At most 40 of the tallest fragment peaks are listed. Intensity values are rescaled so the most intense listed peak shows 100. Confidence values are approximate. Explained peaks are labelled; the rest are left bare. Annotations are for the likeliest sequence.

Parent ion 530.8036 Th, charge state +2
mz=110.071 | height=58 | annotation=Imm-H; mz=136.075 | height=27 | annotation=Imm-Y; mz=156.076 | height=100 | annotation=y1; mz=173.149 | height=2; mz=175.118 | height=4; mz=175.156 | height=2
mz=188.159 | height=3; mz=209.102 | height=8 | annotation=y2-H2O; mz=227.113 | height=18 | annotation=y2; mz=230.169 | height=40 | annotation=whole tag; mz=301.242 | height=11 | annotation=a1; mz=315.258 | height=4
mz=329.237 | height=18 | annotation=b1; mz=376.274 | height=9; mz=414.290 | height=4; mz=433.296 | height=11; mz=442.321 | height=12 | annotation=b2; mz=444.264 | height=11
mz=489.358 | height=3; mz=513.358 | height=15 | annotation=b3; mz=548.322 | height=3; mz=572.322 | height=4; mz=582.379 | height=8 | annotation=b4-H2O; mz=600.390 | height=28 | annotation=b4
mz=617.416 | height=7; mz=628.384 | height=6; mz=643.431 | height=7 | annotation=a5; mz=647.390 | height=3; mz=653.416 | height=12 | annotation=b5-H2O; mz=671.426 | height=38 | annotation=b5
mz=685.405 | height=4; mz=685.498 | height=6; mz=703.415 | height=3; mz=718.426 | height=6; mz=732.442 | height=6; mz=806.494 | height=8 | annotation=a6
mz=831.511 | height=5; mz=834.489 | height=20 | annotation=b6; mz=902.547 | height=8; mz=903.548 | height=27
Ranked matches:
1. [TMT6plex]-VLASAYAH [confident]
Modified residues: a TMT 6/10/11-plex tag on the N-terminus; Formula: C46[13C]4H78N11[15N]O13; Mass error: +1.0 ppm; Intensity explained: 75%; Cleavages seen: 7 of 7; Protein: Large ribosomal subunit protein uL18 (NEMVEDRAFT_v1g179973, A7RMX8); Taxon: Nematostella vectensis; Precursor neutral mass: 1059.593 Da; Termini: one end was not made by the enzyme; Order taken from the database: none

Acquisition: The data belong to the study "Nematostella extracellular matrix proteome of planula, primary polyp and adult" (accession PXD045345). The sample under study is from Nematostella vectensis. Conditions of this sample: material: decellularized mesoglea (extracellular matrix). The proteins had been digested by trypsin. Note that the instrument was Q Exactive.